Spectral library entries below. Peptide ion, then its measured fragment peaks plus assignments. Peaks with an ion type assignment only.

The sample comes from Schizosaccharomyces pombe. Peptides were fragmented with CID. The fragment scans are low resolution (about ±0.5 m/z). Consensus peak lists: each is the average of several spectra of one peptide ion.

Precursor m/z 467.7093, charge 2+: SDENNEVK
> 147.20 7 (y1+)
> 175.10 9 (a2+)
> 203.10 19 (b2+)
> 246.20 13 (y2+)
> 375.30 5 (y3+)
> 428.20 3 (b4-H2O+)
> 446.10 4 (b4+)
> 458.90 100 (prec-H2O++)
> 489.20 9 (y4+)
> 560.20 3 (b5+)
> 603.30 22 (y5+)
> 604.40 5 (y5+ iso1)
> 672.30 8 (b6-NH3+)
> 714.40 5 (y6-H2O+)
> 732.30 62 (y6+)
> 733.30 12 (y6+ iso1)
> 771.20 11 (b7-NH3+)
> 772.20 3 (b7-NH3+ iso1)
> 788.30 9 (b7+)
> 789.40 4 (b7+ iso1)
Est. probability: 99%

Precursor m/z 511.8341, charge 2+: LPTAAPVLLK
> 211.10 8 (b2+)
> 243.20 6 (y2-NH3+)
> 397.90 68 (y8-H2O++)
> 426.30 5 (a5+)
> 455.40 80 (y9++)
> 502.70 100 (prec-H2O++)
> 551.30 12 (b6+)
> 569.40 17 (y5+)
> 640.40 23 (y6+)
> 641.50 6 (y6+ iso1)
> 711.40 18 (y7+)
> 712.60 5 (y7+ iso1)
> 763.40 5 (b8+)
> 794.40 7 (y8-H2O+)
> 812.50 35 (y8+)
> 813.60 8 (y8+ iso1)
Est. probability: 99%

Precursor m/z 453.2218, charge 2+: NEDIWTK
> 147.00 4 (y1+)
> 216.10 7 (a2+)
> 226.00 21 (b2-H2O+)
> 244.00 21 (b2+)
> 248.10 10 (y2+)
> 359.10 6 (b3+)
> 472.20 2 (b4+)
> 547.20 17 (y4+)
> 548.30 2 (y4+ iso1)
> 644.30 4 (y5-H2O+)
> 658.20 3 (b5+)
> 659.30 1 (b5+ iso1)
> 662.30 100 (y5+)
> 663.30 13 (y5+ iso1)
> 742.30 2 (b6-NH3+)
> 759.30 3 (b6+)
> 760.40 1 (b6+ iso1)
Est. probability: 99%

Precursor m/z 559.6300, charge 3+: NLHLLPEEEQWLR
> 175.20 9 (y1+)
> 288.20 14 (y2+)
> 366.30 4 (y5++)
> 409.40 8 (b7++)
> 430.80 7 (y6++)
> 474.10 50 (y3+ or b8++)
> 478.30 6 (b4+)
> 538.40 42 (b9++)
> 543.90 100 (y8++)
> 591.40 80 (b5+)
> 592.40 16 (b5+ iso1)
> 602.40 62 (y4+ or b10++)
> 695.50 30 (b11++)
> 731.30 22 (y5+)
> 732.30 7 (y5+ iso1)
> 752.10 55 (b12++)
> 817.40 11 (b7+)
> 860.40 12 (y6+)
> 946.40 8 (b8+)
Est. probability: 99%

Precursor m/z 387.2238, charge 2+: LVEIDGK
> 185.20 22 (a2+)
> 204.20 6 (y2+)
> 213.10 22 (b2+)
> 342.30 3 (b3+)
> 378.40 7 (prec-H2O++)
> 432.30 6 (y4+)
> 543.20 6 (y5-H2O+)
> 561.30 100 (y5+)
> 562.30 5 (y5+ iso1)
> 570.30 6 (b5+)
> 571.30 2 (b5+ iso1)
> 660.30 4 (y6+)
Est. probability: 99%